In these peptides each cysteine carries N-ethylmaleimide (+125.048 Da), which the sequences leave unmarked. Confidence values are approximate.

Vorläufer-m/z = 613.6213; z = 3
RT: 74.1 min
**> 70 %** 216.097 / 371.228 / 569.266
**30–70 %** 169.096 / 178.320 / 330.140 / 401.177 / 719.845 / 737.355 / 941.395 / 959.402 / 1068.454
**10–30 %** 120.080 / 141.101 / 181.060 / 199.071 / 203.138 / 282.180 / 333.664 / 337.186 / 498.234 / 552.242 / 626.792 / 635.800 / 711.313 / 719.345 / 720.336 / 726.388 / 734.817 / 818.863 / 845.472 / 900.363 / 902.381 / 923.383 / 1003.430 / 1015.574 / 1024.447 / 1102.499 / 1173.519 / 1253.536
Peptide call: SQNAPAPAVTDSSAFPALA and an aluminium ion in place of three protons (+23.958 Da), position not fixed by the fragments (prob. 0.90)
Neutral mass: 1837.842 Da
Fragment ions:
- 203.138: y2
- 371.228: y4
- 902.381: y9
- 1003.430: y10
- 1102.499: y11
- 1173.519: y12
- 216.097: b2
- 330.140: b3
- 401.177: b4
- 498.234: b5
- 569.266: b6
- 737.355: b8
- 199.071: b2-NH3
- 552.242: b6-NH3
- 719.345: b8-H2O
- 720.336: b8-NH3
- 141.101: int AP-CO
- 169.096: int AP
- 282.180: int PAL
- 337.186: int APAP
- 120.080: immonium F

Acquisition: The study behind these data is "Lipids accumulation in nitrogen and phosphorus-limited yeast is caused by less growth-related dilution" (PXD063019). The study's record names Yarrowia lipolytica and Rhodotorula toruloides. Digestion enzyme: trypsin. Fragmentation mode: HCD.